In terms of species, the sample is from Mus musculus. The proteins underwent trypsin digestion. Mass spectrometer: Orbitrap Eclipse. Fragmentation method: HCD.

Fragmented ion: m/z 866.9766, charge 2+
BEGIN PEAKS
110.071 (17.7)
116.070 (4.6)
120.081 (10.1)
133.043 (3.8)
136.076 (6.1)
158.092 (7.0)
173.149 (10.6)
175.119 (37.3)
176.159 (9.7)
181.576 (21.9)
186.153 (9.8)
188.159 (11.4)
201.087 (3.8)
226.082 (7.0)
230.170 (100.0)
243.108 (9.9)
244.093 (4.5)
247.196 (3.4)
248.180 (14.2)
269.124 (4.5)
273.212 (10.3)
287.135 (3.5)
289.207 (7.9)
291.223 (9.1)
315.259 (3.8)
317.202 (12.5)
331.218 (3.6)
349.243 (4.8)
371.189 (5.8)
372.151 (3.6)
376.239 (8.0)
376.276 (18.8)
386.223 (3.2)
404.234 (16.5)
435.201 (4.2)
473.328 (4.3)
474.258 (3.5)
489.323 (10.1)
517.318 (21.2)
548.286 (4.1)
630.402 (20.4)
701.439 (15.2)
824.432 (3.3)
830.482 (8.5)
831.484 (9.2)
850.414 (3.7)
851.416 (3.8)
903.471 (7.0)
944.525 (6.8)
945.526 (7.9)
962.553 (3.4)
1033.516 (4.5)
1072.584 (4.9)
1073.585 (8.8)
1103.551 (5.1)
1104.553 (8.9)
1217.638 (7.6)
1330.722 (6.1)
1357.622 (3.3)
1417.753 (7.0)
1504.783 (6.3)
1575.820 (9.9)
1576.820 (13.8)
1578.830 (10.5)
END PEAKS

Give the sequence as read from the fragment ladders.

Precursor neutral mass is 1731.939 Da (m/z 866.9766, charge state 2+).

For the y series, read from the C-terminus and start from water plus a proton (19.018):
y1 175.119: +156.101 = R
y3 435.201: +260.082 = a gap (could be E + M, in either order)
y4 548.286: +113.085 = L/I
y 903.471: +355.185 = a gap (residues unknown)
y 1103.551: +200.080 = a gap (could be A + E, in either order)
Gap from the last y ion to MH+: 629.39 = a gap (residues unknown)

b ions read from the N-terminal end; the starting point is a proton (1.007):
b1 317.202: +316.195 = S with the terminal +229.16
b2 404.234: +87.032 = S
b3 517.318: +113.084 = L/I
b4 630.402: +113.084 = L/I
b5 701.439: +71.037 = A
b6 830.482: +129.043 = E
b7 944.525: +114.043 = N
b8 1072.584: +128.059 = Q

Between the cleavages of b 1072.584 and y 548.286, by the precursor mass: 113.08 = L/I

Reading, N- to C-terminus: [TMT6plex]-SSLLAENQLL{260.082}R (unresolved stretches are given as masses). Leu and Ile weigh the same, so both are written L.

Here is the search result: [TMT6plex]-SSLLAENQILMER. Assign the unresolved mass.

ME weighs 260.083, for the gap of 260.082.
Calculated mass 1731.939 Da; observed 1731.939 Da.

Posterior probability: 99%
Fragment ions: 158.092 [y1-NH3], 175.119 [y1], 230.170 [tag ion], 287.135 [y2-NH3], 289.207 [a1], 317.202 [b1], 372.151 [int ENQ], 376.239 [a2], 386.223 [b2-H2O], 404.234 [b2], 435.201 [y3], 489.323 [a3], 517.318 [b3], 548.286 [y4], 630.402 [b4], 701.439 [b5], 830.482 [b6], 903.471 [y7], 944.525 [b7], 945.526 [b7 iso1], 1072.584 [b8], 1103.551 [y9]